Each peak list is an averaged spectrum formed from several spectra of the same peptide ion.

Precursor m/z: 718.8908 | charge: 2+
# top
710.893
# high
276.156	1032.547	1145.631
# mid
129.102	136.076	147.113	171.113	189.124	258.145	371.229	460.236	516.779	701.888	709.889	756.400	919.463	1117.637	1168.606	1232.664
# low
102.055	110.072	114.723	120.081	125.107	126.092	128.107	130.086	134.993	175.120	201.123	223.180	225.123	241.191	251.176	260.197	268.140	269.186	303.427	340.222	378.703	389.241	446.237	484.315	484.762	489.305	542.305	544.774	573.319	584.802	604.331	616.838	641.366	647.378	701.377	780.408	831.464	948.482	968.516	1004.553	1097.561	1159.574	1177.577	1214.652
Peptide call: (+42.01)-LLAEHNLDASAIK [fairly high, 90%]
Calculated monoisotopic mass: 1435.7671 Da
Matched intensity: 15%
Bond coverage: 8 of 12
Taxon: Escherichia coli
Stretches of unproven order: L1-L2, N6-L7, A9-A11
Labelled peaks: 102.055 = Imm-E | 110.072 = Imm-H | 128.107 = a1 | 129.102 = y1-18 | 130.086 = y1-17 | 147.113 = y1 | 241.191 = a2 | 251.176 = b2-18 | 260.197 = y2 | 269.186 = b2 | 340.222 = b3 | 484.762 = y9^2+ | 489.305 = y5 | 544.774 = b10-18^2+ | 584.802 = y11^2+ | 604.331 = y6 | 709.889 = prec-18^2+ | 831.464 = y8 | 948.482 = b8 | 968.516 = y9 | 1097.561 = y10 | 1159.574 = b11-18 | 1168.606 = y11 | 1177.577 = b11

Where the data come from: Organism(s): Escherichia coli. The method of fragmentation was HCD.